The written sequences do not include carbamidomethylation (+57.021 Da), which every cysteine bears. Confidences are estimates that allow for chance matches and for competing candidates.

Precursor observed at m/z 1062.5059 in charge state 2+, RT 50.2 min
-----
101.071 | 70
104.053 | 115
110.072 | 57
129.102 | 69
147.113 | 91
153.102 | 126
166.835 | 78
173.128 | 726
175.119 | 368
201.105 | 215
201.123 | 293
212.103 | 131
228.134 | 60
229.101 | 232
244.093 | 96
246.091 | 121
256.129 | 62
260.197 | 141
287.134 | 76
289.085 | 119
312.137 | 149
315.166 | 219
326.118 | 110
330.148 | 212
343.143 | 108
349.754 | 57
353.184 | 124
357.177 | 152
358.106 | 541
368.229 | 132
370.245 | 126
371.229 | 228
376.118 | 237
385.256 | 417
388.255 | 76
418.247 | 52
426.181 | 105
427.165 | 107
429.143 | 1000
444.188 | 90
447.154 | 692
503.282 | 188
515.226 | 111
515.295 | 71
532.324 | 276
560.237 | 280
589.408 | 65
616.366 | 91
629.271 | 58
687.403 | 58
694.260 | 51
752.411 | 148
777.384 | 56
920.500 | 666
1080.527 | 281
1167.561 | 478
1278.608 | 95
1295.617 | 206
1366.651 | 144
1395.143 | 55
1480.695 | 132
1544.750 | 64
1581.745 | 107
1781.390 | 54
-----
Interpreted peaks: 101.07 [imm. Q], 104.05 [imm. M], 173.13 [a2], 175.12 [y1], 201.11 [int PM-CO], 201.12 [b2], 212.10 [int NP], 228.13 [int IN], 229.10 [int PM], 287.13 [int TNA], 312.14 [int PMT-H2O], 315.17 [b3], 330.15 [int PMT], 343.14 [int NPM], 368.23 [y3-NH3], 385.26 [y3], 444.19 [int NPMT], 515.23 [int PMTNA], 515.30 [y4-NH3], 532.32 [y4], 752.41 [y6], 920.50 [y8], 1080.53 [y9], 1167.56 [y10], 1295.62 [y11], 1366.65 [y12], 1480.70 [y13], 1581.75 [y14]
Rank 1: SINPMTNAQSCPAGYFPLR (99%)
Molecular formula: C92H142N26O28S2
Mass error: +2.1 ppm
Share of listed intensity explained: 52%
Bond coverage: 13 of 18
Taxon: Homo sapiens

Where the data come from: The material is from Homo sapiens. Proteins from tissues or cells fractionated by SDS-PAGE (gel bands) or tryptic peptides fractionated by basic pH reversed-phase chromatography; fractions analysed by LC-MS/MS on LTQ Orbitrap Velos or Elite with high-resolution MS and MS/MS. Conditions of this sample: clinical group: histologically normal; time: adult; material: monocytes; extract: basic reversed-phase peptide fractionation; method: basic reversed-phase fractionation, LTQ Orbitrap Velos; fraction: 16. The protein sample was treated with trypsin for digestion. Fragmentation method: HCD.